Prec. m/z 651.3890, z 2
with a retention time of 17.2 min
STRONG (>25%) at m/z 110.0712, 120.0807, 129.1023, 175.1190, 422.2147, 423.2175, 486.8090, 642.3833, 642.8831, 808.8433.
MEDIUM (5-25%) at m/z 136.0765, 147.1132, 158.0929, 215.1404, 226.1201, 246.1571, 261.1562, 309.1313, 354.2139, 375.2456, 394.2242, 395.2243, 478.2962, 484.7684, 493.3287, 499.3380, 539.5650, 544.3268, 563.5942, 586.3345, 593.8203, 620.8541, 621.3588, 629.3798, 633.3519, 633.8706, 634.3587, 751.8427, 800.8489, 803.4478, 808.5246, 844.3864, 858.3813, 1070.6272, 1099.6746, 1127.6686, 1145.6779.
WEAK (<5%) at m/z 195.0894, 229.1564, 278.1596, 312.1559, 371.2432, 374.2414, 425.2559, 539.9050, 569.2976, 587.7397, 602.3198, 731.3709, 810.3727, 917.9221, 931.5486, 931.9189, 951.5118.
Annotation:
m/z 175.1190: y1 +R
m/z 371.2432: y3 +PV
m/z 499.3380: y4 +K
m/z 486.8090: y8^2+
m/z 544.3268: y9^2+ +D
m/z 215.1404: b2 +LT
m/z 803.4478: b7
m/z 931.5486: b8 +K
m/z 1127.6686: b10 +PV
m/z 158.0929: y1-NH3
m/z 354.2139: y3-NH3
m/z 808.5246: y7-NH3
m/z 478.2962: y8-NH3^2+
m/z 1070.6272: y9-NH3
m/z 586.3345: y10-NH3^2+
m/z 312.1559: b3-H2O
m/z 1099.6746: a10
m/z 642.3833: parent-H2O^2+
m/z 642.8831: parent-NH3^2+
m/z 120.0807: F immonium
Proposed peptide: LTDFGIRKPVR
Match confidence: 99%
Monoisotopic mass: 1300.7616 Da; Backbone bonds with an ion: 5 of 10; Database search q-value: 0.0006; Observed mass: 1300.763 Da; Order not shown by the fragments: L1-T2, F4-R7, P9-V10

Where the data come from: The sample was sourced from Akkermansia muciniphila ATCC BAA-835. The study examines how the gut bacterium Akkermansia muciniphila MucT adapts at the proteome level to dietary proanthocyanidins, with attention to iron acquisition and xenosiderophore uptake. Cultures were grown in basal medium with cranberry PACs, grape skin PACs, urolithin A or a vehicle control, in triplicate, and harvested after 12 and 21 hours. Sample conditions: strain: MucT (ATCC BAA-835); material: cells; medium: basal medium; treatment: vehicle control; time: 12 h. enzyme=trypsin. Spectra from Orbitrap Exploris 480, fragmentation method HCD.